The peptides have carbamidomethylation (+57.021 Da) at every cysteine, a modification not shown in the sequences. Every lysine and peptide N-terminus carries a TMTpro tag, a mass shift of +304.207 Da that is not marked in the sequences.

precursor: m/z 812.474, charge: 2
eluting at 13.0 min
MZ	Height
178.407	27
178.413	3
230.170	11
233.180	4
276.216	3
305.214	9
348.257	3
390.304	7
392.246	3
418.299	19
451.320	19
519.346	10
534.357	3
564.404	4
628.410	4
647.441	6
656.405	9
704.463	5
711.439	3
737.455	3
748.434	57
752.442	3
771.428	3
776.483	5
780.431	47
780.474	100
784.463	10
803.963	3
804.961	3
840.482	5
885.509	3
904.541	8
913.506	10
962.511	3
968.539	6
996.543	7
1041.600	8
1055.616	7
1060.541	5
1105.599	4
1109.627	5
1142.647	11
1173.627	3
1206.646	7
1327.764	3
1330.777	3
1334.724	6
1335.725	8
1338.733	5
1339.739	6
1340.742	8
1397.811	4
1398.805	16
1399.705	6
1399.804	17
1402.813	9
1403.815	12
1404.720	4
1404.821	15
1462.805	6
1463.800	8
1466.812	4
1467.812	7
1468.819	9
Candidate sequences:
1. ITHQEM[+15.9949]IK	very strong
Formula: C59[13C]14H124N14[15N]4O20S; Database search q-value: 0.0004; Organism: Homo sapiens; Neutral mass: 1622.933 Da
Annotated peaks: y1 at 451.32, y2 at 564.40, y3 at 711.44, y4 at 840.48, y5 at 968.54, y6 at 1105.60, y7 at 1206.65, b1 at 418.30, b2 at 519.35, b3 at 656.41, b4 at 784.46, b5 at 913.51, b6 at 1060.54, b7 at 1173.63, y3-CH4SO at 647.44, y4-CH4SO at 776.48, y5-CH4SO at 904.54, y6-CH4SO at 1041.60, y7-CH4SO at 1142.65, b6-CH4SO at 996.54, b7-CH4SO at 1109.63, a1 at 390.30, a3 at 628.41, a5 at 885.51, prec-CH4SO²⁺ at 780.47, prec-NH3²⁺ at 803.96, cleaved tag at 305.21

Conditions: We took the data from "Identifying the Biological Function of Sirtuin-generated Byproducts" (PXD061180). Origin (species): Homo sapiens. Sample details: strain: HCT116; material: cell lysate; extract: soluble fraction after 48-58 °C heat gradient; multiplexed treatments: water control, O-acetyl-ADP-ribose, ADP-ribose, nicotinamide, NAD, AMP (1 mM each). Enzymatic digestion was performed using trypsin. Acquisition: HCD on Orbitrap Fusion Lumos.